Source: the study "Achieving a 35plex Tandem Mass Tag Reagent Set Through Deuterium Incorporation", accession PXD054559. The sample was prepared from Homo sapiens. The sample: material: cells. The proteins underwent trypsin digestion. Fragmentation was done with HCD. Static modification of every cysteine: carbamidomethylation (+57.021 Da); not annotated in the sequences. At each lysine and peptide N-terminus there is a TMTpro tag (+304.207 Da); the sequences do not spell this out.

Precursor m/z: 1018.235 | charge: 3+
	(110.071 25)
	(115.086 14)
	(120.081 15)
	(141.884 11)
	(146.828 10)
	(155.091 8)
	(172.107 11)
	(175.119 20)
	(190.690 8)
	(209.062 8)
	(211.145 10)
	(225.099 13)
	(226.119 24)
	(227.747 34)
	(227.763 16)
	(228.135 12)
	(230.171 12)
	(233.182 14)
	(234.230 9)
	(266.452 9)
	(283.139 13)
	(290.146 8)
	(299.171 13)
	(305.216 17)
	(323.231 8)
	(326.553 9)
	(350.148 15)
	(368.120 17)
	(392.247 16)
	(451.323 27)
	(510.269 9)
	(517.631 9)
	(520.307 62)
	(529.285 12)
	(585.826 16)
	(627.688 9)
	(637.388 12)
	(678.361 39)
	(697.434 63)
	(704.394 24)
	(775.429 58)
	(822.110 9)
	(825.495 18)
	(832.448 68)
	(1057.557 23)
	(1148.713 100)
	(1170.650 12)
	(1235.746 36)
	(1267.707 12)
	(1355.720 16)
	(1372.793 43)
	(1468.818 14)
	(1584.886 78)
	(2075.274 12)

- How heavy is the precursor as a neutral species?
  First m/z − 1.00728, then × 3: 3051.683 Da.

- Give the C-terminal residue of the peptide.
  R, that is, arginine.

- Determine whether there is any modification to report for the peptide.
  None.

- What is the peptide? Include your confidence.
  SQPSAGPQLNALPDHSPLLQPGLAALR
Estimated confidence: confident

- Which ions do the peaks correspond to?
  175.119,y(1)
697.434,y(7)
825.495,y(8)
1148.713,y(11)
1235.746,y(12)
1372.793,y(13)
1584.886,y(15)
392.247,b(1)
520.307,b(2)
704.394,b(4)
775.429,b(5)
832.448,b(6)
1057.557,b(8)
1170.650,b(9)
1355.720,b(11)
1468.818,b(12)
211.145,int(LP)
225.099,int(HS)
226.119,int(QP)
228.135,int(LN)
283.139,int(GPQ)
299.171,int(LNA)
350.148,int(PDH)
110.071,imm. H
305.216,whole tag

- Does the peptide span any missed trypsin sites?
  No missed cleavages.